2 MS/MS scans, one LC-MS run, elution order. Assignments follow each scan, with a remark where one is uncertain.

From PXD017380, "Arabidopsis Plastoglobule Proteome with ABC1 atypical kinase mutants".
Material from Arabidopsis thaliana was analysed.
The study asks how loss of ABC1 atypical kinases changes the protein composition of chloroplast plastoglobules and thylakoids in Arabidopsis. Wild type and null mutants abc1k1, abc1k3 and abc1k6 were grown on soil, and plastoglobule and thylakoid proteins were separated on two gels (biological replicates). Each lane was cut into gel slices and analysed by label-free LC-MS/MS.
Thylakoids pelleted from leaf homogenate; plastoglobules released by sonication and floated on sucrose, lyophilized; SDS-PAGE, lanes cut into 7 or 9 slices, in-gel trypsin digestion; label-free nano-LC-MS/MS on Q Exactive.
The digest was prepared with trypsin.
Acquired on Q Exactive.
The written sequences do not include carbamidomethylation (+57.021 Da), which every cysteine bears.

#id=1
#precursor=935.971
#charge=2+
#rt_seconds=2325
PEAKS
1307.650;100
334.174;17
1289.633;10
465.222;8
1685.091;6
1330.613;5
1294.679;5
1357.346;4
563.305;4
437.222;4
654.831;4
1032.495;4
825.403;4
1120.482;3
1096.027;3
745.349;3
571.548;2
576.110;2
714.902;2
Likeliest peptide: YVAMVPSGQIFDSSLEK
Match probability: 0.90
Ion assignments:
m/z 1307.650: y12
m/z 334.174: b3
m/z 1289.633: y12-H2O
m/z 465.222: b4
m/z 563.305: y5
m/z 437.222: a4
m/z 825.403: y7

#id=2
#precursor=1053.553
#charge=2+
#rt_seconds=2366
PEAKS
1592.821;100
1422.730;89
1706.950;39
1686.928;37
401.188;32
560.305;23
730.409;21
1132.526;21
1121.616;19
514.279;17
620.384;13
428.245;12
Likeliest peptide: P[+15.9949]GMVLGLGTGSTAAFAVDQIGK
Match probability: 0.40
Other candidates: PGM[+15.9949]VLGLGTGSTAAFAVDQIGK, 0.20
These differ only in where the modification sits.
Ion assignments (top candidate):
m/z 1592.821: y17
m/z 1422.730: y15
m/z 401.188: b4
m/z 560.305: y5
m/z 730.409: y7
m/z 514.279: b5
m/z 428.245: y4-NH3